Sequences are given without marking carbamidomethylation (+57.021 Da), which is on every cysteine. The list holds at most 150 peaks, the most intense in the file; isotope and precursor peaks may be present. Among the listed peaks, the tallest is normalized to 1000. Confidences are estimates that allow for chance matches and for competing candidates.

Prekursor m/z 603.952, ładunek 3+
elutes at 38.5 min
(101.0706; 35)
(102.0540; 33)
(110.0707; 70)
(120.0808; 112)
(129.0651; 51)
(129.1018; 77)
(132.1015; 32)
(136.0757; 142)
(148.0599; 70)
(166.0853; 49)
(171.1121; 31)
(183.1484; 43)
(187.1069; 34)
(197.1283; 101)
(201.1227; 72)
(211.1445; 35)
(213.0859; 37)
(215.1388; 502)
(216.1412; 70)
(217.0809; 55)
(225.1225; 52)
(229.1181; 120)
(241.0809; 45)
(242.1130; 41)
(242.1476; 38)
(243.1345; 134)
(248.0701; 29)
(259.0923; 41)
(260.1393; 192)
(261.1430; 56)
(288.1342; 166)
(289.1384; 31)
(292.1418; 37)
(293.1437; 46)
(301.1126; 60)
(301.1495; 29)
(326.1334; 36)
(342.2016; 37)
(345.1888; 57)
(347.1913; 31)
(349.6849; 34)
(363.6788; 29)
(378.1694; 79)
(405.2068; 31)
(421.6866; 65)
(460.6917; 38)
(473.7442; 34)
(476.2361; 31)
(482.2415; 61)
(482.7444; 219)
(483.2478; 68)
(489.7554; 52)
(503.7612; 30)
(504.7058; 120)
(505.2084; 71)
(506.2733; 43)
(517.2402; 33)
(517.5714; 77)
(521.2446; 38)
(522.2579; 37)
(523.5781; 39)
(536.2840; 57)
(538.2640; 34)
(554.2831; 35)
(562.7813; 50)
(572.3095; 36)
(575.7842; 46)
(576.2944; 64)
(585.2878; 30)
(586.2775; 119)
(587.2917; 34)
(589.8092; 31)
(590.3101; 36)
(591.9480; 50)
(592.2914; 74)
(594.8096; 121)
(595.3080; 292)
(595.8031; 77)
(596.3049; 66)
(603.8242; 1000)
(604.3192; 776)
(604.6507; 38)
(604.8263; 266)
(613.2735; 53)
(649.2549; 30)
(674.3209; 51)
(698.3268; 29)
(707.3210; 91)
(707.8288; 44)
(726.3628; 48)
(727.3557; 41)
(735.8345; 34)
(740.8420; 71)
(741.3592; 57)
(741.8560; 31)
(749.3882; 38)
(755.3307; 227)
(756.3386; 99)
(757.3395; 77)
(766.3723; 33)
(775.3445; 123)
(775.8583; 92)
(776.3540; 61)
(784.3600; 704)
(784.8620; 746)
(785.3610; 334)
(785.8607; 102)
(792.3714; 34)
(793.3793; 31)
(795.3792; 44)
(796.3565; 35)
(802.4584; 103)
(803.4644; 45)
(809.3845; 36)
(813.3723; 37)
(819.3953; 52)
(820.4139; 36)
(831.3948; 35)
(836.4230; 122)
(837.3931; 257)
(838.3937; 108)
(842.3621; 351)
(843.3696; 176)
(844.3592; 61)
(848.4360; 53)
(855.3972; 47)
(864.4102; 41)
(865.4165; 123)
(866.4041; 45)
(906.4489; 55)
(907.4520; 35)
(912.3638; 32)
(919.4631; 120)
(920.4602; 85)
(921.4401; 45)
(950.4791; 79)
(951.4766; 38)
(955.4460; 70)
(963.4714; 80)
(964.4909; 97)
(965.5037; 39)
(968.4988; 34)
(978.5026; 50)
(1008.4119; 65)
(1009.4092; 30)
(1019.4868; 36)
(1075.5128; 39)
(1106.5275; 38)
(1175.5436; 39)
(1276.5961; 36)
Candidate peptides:
1. ELPGHTGYLSCCRFL	0.99
Mods: only the fixed ones; Chemical formula: C79H120N22O23S2; Theoretical neutral mass: 1808.8338 Da; Cleavages seen: 10 of 14; Measured neutral mass: 1808.834 Da; Residues whose order the peaks leave open: E1-L2, G7-Y8, C12-F14
Fragment annotation: a(1) (102.0540); immonium H (110.0707); immonium F (120.0808); y(1) (132.1015); immonium Y (136.0757); a(2) (215.1388); a(2) iso1 (216.1412); b(2)-H2O (225.1225); b(2) (243.1345); internal PGH (292.1418); y(5)^2 (378.1694); y(6)^2 (421.6866); y(4) (595.3080); internal PGHTGY (613.2735); b(7)-H2O (674.3209); y(11)-H2O^2 (698.3268); y(11)^2 (707.3210); y(11)^2 iso1 (707.8288); y(12)^2 (735.8345); y(5) (755.3307); y(5) iso1 (756.3386); y(5) iso2 (757.3395); y(13)-H2O^2 (775.3445); y(13)-NH3^2 (775.8583); y(13)-NH3^2 iso1 (776.3540); y(13)^2 (784.3600); y(13)^2 iso1 (784.8620); y(13)^2 iso2 (785.3610); y(13)^2 iso3 (785.8607); b(8)-H2O (837.3931); b(8)-H2O iso1 (838.3937); y(6) (842.3621); y(6) iso1 (843.3696); b(8) (855.3972); b(9)-H2O (950.4791); b(9)-H2O iso1 (951.4766); y(7) (955.4460); y(9) (1175.5436); y(10) (1276.5961)

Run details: Dissociation method: HCD. Origin: chemical peptide synthesis.